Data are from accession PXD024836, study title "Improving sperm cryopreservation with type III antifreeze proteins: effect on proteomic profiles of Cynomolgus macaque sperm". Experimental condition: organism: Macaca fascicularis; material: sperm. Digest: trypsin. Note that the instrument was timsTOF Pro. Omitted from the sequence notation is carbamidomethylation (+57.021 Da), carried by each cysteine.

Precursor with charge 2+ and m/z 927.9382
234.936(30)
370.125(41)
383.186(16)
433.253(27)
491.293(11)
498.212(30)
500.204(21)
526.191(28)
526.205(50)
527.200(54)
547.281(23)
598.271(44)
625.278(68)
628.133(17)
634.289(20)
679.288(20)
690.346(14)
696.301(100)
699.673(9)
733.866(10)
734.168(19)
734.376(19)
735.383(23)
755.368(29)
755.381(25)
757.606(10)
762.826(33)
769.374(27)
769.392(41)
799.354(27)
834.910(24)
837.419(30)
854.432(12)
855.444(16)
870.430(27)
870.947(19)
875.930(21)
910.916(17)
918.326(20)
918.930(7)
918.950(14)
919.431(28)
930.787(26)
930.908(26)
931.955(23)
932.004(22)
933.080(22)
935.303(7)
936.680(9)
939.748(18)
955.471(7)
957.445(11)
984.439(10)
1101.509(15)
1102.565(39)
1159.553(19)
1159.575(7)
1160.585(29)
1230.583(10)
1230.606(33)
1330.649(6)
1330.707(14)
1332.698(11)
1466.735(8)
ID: DAMAHVAGFTVAHDVSAR
P(correct): 99%
Lower-ranked matches: none
Molecular formula: C79H123N25O25S; Monoisotopic mass: 1853.8843 Da; Precursor mass error: -12.1 ppm; Intensity explained: 39%; Bonds covered: 12 of 17; Neutral mass: 1853.862 Da; Peptide ends: one end was not made by the enzyme; Order not shown by the fragments: A12-H13, D14-R18
Matched peaks: 498.212 [a5], 526.205 [b5], 547.281 [y5], 625.278 [b6], 696.301 [b7], 733.866 [y14++], 755.381 [y7], 769.392 [y15++], 834.910 [y16++], 837.419 [y8-NH3], 854.432 [y8], 870.430 [y17++], 918.950 [parent-H2O++], 919.431 [parent-NH3++], 955.471 [y9], 1102.565 [y10], 1159.575 [y11], 1230.606 [y12], 1466.735 [y14]